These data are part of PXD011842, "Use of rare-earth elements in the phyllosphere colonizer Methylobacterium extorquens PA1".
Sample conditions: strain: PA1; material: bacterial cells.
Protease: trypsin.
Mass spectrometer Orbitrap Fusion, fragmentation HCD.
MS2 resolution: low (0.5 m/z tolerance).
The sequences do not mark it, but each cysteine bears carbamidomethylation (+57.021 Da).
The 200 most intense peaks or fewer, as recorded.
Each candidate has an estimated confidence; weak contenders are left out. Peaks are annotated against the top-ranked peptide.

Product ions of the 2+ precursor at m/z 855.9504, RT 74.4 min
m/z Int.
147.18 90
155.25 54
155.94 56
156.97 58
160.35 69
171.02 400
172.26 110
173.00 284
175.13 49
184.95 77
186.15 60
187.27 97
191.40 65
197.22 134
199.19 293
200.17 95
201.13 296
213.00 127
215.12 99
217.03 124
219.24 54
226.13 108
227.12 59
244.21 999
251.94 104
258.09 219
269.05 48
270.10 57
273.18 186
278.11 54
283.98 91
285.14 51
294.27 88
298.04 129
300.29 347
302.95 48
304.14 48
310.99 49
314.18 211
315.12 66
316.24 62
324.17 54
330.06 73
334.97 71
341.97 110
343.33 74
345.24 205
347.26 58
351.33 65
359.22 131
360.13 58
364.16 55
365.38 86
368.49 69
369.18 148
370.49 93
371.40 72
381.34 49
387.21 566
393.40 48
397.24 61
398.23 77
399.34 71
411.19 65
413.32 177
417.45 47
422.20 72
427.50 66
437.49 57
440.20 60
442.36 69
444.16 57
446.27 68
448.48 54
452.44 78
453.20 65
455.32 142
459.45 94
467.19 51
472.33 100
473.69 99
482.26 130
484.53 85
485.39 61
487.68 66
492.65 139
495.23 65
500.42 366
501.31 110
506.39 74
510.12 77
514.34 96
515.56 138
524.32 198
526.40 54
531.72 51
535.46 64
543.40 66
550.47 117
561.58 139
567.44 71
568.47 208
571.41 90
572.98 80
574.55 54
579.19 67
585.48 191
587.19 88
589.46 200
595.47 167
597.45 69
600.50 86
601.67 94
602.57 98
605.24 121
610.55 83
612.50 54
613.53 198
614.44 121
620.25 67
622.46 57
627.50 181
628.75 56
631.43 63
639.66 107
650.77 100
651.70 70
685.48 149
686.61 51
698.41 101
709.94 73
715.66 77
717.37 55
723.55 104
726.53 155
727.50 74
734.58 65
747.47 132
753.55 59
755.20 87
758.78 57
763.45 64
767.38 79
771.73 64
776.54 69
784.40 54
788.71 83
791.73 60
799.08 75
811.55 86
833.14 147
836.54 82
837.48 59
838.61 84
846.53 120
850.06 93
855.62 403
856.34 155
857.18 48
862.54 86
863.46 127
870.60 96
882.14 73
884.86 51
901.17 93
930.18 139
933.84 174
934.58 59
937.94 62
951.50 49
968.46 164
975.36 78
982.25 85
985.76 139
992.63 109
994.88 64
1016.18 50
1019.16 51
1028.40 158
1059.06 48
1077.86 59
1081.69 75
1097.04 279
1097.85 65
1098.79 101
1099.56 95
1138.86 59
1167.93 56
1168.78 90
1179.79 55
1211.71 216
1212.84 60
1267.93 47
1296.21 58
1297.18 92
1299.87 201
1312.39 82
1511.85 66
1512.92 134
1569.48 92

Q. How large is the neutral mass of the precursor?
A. Multiplying (m/z − 1.00728) by 2 gives a neutral mass of 1709.886 Da.

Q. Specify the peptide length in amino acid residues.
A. The peptide is 16 residues long.

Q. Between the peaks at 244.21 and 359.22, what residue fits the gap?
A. Spacing 115.01 -> aspartate (D), residue mass 115.03.

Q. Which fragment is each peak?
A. 147.18 y1, 244.21 y2, 359.22 y3, 472.33 y4, 571.41 y5, 685.48 y6, 870.60 y8, 1211.71 y11, 201.13 b2, 258.09 b3, 387.21 b4, 500.42 b5, 726.53 b7, 455.32 y4-NH3, 369.18 b4-H2O, 482.26 b5-H2O, 698.41 a7, 501.31 b5 isotope, 686.61 y6 isotope, 1212.84 y11 isotope

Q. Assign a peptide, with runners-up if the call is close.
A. AEGEILLDGQNVLDPK 0.99

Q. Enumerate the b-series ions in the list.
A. b2, b3, b4, b5 and b7.

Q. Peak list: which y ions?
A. y1, y2, y3, y4, y5, y6, y8 and y11.

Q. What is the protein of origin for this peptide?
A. Phosphate ABC transporter ATP-binding protein (pstB, A0A1S1P803), residues 82 to 97.

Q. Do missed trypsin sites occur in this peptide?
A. No site was missed.